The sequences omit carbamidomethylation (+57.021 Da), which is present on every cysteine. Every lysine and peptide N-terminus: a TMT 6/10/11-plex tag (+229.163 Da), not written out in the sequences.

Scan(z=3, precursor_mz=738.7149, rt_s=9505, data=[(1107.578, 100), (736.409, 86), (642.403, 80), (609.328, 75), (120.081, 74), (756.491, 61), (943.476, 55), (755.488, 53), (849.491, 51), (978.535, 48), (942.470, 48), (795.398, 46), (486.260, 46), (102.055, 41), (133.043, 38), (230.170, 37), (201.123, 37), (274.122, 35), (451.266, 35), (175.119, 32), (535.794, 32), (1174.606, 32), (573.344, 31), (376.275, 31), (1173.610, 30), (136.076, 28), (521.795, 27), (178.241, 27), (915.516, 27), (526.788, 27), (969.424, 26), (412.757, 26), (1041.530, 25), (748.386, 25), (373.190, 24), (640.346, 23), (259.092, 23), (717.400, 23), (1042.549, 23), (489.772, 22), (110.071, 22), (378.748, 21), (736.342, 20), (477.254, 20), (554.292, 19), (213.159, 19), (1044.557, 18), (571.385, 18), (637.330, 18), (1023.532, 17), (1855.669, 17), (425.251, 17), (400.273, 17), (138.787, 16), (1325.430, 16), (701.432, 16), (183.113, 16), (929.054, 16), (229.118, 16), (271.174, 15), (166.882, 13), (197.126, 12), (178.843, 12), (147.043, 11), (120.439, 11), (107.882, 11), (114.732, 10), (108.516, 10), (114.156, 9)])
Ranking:
1. GLLELCEEVFGTADLYR: very strong, 99%
Formula: C96[13C]4H157N22[15N]O31S
Monoisotopic mass: 2213.1241 Da
Precursor error: -0.6 ppm
Share of listed intensity explained: 36%
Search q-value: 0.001
From protein: J domain-containing protein (DNAJC9, A0ABI7ZQ80)
Residues: 2-18
Neutral mass: 2213.123 Da
What each peak is:
102.055,imm E
120.081,imm F
133.043,imm C(cam)
136.076,imm Y
175.119,y1
230.170,tag ion
400.273,b2
451.266,y3
637.330,y5
642.403,b4
755.488,b5
795.398,y7
915.516,b6
942.470,y8
943.476,y8 iso1
1023.532,y9-H2O
1041.530,y9
1044.557,b7
1173.610,b8
1174.606,b8 iso1

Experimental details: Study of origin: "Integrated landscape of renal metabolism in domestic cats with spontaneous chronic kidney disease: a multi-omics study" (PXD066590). organism=Felis catus. Conditions of this sample: material: kidney medulla. Proteolysis was carried out with trypsin. The spectra were recorded on Orbitrap Fusion Lumos.